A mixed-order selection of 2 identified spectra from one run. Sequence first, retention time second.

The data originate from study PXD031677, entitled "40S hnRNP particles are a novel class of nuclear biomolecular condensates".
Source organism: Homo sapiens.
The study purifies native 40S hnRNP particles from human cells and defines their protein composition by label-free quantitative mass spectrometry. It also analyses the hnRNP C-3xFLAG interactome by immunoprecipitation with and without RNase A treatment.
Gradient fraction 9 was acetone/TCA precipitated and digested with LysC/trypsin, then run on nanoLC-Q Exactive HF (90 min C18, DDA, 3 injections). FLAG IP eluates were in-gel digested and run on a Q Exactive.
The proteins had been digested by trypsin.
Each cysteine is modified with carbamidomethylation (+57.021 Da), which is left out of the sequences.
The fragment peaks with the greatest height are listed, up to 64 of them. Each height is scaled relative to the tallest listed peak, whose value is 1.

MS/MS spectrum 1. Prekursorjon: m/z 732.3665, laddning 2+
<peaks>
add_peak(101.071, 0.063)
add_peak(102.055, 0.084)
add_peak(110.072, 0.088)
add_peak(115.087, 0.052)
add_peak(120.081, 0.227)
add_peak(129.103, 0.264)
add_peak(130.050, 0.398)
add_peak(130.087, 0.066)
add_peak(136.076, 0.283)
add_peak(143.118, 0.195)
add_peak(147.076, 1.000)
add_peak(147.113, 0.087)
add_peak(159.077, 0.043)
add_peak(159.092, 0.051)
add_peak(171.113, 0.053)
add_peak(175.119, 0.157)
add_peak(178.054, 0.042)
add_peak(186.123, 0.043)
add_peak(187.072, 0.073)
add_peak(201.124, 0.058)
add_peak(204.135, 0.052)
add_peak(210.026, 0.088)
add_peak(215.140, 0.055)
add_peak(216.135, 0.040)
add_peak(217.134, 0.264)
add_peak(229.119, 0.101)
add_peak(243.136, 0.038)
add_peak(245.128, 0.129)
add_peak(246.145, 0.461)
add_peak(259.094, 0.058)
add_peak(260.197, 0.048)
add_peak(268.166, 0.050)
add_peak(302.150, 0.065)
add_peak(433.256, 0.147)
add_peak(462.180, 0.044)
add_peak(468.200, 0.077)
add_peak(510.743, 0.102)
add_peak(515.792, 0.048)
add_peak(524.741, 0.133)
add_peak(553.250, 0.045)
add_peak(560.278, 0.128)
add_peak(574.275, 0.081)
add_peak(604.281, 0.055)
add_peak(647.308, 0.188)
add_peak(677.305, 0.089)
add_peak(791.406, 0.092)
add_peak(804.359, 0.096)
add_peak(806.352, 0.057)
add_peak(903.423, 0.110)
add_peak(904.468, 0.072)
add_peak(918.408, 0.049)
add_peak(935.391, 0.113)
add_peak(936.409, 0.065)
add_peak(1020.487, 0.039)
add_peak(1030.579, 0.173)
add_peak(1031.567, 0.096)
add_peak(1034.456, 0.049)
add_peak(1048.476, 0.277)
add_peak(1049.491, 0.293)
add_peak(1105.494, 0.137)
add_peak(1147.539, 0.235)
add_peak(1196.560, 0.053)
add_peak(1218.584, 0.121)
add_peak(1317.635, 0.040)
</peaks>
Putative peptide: GLPFGCSKEEIVQ
Confidence in the match: almost certain, 99%
Peaks accounted for: 147.08 is y1+, 246.15 is y2+, 1049.49 is y9+, 1196.56 is y10+, 647.31 is y11++, 171.11 is b2+, 268.17 is b3+, 1105.49 is b10+, 553.25 is b10++, 1218.58 is b11+, 1317.64 is b12+, 130.05 is y1-NH3+, 229.12 is y2-NH3+, 143.12 is a2+, 216.14 is SK internal, 217.13 is PF-CO internal, 245.13 is PF internal, 259.09 is EE internal, 302.15 is PFG internal, 462.18 is PFGC internal, 677.31 is PFGCSK internal, 101.07 is immonium Q, 102.06 is immonium E, 120.08 is immonium F
RT (min): 35.8

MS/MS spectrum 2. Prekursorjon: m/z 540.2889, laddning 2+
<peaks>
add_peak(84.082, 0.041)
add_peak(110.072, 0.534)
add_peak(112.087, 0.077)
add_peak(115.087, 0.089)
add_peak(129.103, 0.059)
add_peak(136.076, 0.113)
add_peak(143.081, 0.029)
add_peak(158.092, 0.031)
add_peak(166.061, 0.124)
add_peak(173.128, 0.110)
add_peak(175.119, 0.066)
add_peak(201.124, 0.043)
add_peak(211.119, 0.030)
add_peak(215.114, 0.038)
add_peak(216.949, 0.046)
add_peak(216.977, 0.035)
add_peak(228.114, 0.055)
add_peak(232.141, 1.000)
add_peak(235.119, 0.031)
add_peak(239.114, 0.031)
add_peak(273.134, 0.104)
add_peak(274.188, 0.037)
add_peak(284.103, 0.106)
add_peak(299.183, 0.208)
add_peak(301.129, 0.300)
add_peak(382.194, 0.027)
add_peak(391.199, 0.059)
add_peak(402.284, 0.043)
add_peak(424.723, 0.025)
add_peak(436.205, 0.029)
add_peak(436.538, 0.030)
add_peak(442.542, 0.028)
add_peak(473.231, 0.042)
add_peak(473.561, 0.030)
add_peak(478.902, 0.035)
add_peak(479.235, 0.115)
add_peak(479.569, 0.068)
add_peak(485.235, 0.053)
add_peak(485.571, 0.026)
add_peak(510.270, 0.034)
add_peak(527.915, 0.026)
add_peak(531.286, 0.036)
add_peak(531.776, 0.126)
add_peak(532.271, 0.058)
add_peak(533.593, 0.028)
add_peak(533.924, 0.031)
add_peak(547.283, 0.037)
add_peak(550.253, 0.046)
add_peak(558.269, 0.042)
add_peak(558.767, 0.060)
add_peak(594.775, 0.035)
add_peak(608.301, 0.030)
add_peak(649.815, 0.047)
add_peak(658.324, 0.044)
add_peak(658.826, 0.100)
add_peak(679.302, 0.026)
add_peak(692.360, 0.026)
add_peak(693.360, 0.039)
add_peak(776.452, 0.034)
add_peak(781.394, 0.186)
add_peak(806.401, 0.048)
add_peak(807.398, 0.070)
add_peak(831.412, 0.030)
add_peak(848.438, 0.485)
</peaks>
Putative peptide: AARPHSIDGR
Confidence in the match: highly likely, 95%
Peaks accounted for: 175.12 is y1+, 232.14 is y2+, 547.28 is y5+, 781.39 is y7+, 391.20 is y7++, 143.08 is b2+, 299.18 is b3+, 848.44 is b8+, 424.72 is b8++, 158.09 is y1-NH3+, 215.11 is y2-NH3+, 382.19 is y7-H2O++, 831.41 is b8-NH3+, 115.09 is a2+, 531.29 is parent-H2O++, 531.78 is parent-NH3++, 173.13 is SI-CO internal, 201.12 is SI internal, 235.12 is PH internal, 110.07 is immonium H, 112.09 is immonium R-NH3
RT (min): 11.0